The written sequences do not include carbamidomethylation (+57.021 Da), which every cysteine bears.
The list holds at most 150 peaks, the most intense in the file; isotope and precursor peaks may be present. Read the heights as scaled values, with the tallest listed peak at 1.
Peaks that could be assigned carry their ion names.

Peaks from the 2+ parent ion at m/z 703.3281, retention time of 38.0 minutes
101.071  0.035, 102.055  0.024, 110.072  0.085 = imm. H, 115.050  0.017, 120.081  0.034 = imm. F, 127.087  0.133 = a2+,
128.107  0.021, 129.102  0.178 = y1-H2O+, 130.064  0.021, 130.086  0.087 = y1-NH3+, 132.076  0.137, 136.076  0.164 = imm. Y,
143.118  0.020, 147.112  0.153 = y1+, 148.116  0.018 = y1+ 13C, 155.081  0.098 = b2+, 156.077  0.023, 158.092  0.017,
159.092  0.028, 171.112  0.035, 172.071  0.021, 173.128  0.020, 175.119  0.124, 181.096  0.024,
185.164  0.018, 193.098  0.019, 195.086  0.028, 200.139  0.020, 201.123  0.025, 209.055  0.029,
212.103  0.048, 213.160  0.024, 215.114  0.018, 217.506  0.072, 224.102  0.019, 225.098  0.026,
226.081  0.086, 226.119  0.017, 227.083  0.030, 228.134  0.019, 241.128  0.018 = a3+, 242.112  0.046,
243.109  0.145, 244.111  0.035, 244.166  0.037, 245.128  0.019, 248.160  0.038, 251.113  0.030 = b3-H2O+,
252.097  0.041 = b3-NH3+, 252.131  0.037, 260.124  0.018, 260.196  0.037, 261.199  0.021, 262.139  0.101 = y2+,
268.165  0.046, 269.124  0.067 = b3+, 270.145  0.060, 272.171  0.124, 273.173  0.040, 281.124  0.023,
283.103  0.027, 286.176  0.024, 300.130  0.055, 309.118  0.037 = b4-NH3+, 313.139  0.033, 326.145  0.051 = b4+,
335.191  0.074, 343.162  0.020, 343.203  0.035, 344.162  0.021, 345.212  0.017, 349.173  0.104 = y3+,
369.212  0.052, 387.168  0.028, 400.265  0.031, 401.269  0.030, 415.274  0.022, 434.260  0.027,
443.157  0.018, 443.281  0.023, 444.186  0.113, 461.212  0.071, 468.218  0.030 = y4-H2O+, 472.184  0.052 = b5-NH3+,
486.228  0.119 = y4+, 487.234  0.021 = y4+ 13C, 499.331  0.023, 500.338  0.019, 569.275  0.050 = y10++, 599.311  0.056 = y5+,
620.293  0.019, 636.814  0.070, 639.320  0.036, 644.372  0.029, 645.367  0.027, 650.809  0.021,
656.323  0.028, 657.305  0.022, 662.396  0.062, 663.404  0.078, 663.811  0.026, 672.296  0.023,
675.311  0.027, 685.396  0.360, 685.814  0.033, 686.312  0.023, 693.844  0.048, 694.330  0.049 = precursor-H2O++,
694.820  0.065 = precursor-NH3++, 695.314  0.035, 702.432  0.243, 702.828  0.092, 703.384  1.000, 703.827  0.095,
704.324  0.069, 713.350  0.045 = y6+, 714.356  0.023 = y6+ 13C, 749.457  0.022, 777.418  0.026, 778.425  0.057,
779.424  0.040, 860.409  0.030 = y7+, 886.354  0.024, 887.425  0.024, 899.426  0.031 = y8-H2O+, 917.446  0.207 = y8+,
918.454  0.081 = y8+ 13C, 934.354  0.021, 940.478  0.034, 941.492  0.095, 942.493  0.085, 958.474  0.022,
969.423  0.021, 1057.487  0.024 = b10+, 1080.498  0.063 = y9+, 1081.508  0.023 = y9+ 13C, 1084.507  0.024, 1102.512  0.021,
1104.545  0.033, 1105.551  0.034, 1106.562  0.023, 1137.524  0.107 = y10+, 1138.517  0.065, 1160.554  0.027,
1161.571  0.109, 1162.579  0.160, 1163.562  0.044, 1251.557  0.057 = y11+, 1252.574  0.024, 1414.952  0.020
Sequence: GPNGYGFNLHSDK
Probability: 0.99
Modified residues: none | Explained intensity: 29% | Cleavages seen: 11 of 12 | From protein: Na(+)/H(+) exchange regulatory cofactor NHE-RF1 (Nherf1, P70441) | Protein positions: 155-167 | Taxon: Mus musculus | Measured neutral mass: 1404.642 Da
Likely also present: NQGYYDYVKPR, 2+, precursor 701.84. Ions: y1+ 175.119, b2+ 243.109, y2+ 272.171, b3+ 300.130, y3+ 400.265, y4+ 499.331, y5+ 662.396, y6+ 777.418

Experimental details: Sample origin: Mus musculus. The study asks whether glycolipid- and galectin-driven (GL-Lect) endocytosis operates in mouse intestinal enterocytes. Galectins in jejunum enterocyte lysates were enriched with lactose beads and identified by MS. His-tagged galectin-3 bound to jejunum (versus PBS alone) was pulled down with Ni-NTA to identify its binding partners. Sample details: strain: C57BL/6; material: jejunum enterocytes. The peptides result from digestion with trypsin. Fragmentation method: HCD.